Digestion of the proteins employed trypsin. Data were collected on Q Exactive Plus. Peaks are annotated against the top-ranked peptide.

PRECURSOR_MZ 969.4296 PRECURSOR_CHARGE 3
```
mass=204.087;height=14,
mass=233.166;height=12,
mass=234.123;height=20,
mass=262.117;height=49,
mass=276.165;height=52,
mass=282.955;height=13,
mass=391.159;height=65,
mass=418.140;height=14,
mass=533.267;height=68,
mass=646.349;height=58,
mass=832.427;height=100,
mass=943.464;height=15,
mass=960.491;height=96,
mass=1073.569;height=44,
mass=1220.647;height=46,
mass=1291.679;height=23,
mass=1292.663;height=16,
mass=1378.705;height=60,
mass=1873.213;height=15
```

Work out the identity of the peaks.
{"276.165": "y2 +TR", "533.267": "y4 +QE", "646.349": "y5 +I", "832.427": "y6 +W", "960.491": "y7 +Q", "1073.569": "y8 +L", "1220.647": "y9 +F", "1291.679": "y10 +A", "1378.705": "y11 +S", "262.117": "b2 +NF", "391.159": "b3 +E", "943.464": "y7-NH3", "234.123": "a2", "418.140": "int. C(cam)QE"}

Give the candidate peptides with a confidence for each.
NFEMC(cam)QEFEQNASAFLQWIQETR, 0.99

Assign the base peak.
Assignment for m/z 832.427: y6, i.e. the last 6 residues (WIQETR), charge 1+.

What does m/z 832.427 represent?
Assignment for m/z 832.427: y6, i.e. the last 6 residues (WIQETR), charge 1+.